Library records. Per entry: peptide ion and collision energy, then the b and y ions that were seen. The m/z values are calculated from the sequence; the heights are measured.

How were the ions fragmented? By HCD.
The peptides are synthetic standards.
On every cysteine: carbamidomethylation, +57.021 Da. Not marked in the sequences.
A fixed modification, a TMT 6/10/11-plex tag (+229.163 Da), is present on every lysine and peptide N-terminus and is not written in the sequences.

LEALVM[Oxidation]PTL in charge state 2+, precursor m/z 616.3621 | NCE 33
132.102	1	y1
233.150	15	y2
330.202	69	y3
343.254	4	b1
472.297	7	b2
477.238	7	y4
543.334	23	b3
656.418	68	b4
755.486	100	b5
902.522	81	b6

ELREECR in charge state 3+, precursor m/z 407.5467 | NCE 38
175.119	58	y1
314.703	24	b3^2+
335.150	71	y2
359.213	96	b1
379.224	15	b4^2+
431.714	100	y6^2+
443.745	33	b5^2+
464.192	27	y3
472.297	30	b2
523.761	13	b6^2+
593.235	54	y4

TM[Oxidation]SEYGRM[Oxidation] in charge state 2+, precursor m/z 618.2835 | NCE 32
166.053	52	y1
322.154	4	y2
331.218	27	b1
379.176	5	y3
478.253	49	b2
535.761	92	b7^2+
542.239	49	y4
671.282	12	y5
694.328	100	b4
758.314	11	y6
857.391	38	b5
905.349	12	y7
914.413	29	b6

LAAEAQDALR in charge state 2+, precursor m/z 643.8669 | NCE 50
175.119	100	y1
288.203	9	y2
343.254	38	b1
359.240	52	y3
414.291	34	b2
474.267	3	y4
485.328	27	b3
602.326	1	y5
614.371	36	b4
673.363	6	y6
685.408	8	b5
813.467	2	b6
873.442	1	y8
928.494	5	b7
944.480	2	y9